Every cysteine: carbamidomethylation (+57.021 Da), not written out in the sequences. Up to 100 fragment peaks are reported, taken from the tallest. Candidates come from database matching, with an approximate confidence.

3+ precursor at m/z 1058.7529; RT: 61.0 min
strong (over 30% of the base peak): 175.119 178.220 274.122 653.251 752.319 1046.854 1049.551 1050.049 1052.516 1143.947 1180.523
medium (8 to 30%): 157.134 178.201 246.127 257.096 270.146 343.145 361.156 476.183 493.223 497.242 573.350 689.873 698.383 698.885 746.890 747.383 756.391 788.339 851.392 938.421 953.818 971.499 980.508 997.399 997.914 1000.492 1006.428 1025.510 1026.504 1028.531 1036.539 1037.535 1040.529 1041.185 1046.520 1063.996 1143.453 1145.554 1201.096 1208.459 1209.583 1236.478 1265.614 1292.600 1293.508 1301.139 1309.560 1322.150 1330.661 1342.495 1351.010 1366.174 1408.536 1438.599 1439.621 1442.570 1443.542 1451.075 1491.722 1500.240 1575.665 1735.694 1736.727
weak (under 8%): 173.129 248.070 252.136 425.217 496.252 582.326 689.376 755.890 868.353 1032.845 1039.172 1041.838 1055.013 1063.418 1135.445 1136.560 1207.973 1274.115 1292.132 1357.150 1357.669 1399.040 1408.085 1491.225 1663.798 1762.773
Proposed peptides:
1. LCSLDNGECDQFCHEEQNSVVCSCAR (99%)
Calculated mass: 3173.2365 Da; Intensity explained: 39%; Backbone bonds with an ion: 19 of 25; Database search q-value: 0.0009; Observed mass: 3173.237 Da; Order not shown by the fragments: L1-C2, D10-F12, Q17-N18, S23-A25
What each peak is: 175.12 = y1, 493.22 = y4, 653.25 = y5, 752.32 = y6, 851.39 = y7, 938.42 = y8, 1180.52 = y10, 1309.56 = y11, 1438.60 = y12, 1575.67 = y13, 788.34 = y13++, 1735.69 = y14, 868.35 = y14++, 1063.42 = y17++, 1143.45 = y18++, 1207.97 = y19++, 1236.48 = y20++, 1293.51 = y21++, 1351.01 = y22++, 1451.08 = y24++, 274.12 = b2, 361.16 = b3, 997.40 = y16-NH3++, 1342.50 = y22-NH3++, 1399.04 = y23-NH3++, 1442.57 = y24-NH3++, 343.15 = b3-H2O, 246.13 = a2, 476.18 = internal CSLD, 1143.95 = y18++ 13C

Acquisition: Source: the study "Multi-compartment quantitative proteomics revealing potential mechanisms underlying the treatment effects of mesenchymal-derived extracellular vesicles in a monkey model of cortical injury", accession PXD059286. In terms of species, the sample is from Macaca mulatta. enzyme=trypsin. Instrument = Orbitrap Fusion Lumos; fragmentation = HCD.